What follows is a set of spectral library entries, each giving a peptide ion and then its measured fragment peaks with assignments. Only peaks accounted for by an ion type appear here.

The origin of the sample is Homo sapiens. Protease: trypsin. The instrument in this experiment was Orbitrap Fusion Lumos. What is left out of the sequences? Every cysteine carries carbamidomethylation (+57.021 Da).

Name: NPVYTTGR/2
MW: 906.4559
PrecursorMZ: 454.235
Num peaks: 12
136.076 10 imm. Y
175.120 8 y1
195.077 7 b2-17
212.103 9 b2
294.146 21 b3-17
311.173 15 b3
316.161 9 y3-17
333.190 22 y3
397.215 8 y7^2
434.238 42 y4
597.303 100 y5
696.374 31 y6
Assignment confidence: 99%

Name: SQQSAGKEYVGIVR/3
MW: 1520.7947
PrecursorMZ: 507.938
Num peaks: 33
101.071 7 imm. Q
136.076 18 imm. Y
175.120 16 y1
186.124 19 internal GK
188.104 6 a2
198.088 10 b2-18
199.072 13 b2-17
216.099 71 b2
257.162 9 y2-17
272.186 5 y5^2
274.189 11 y2
327.132 8 b3-17
344.158 8 b3
387.273 7 y3
444.295 100 y4
482.287 7 y8^2
510.797 14 y9^2
543.364 39 y5
546.316 14 y10^2
580.828 4 y11-18^2
589.833 48 y11^2
644.856 45 y12-18^2
645.352 83 y12-17^2
653.861 31 y12^2
706.427 48 y6
709.379 15 y13-17^2
709.879 16 y13-17^2 M+1
816.387 11 b8
835.469 56 y7
963.564 4 y8
979.449 8 b9
1020.584 17 y9
1091.620 10 y10
Assignment confidence: 99%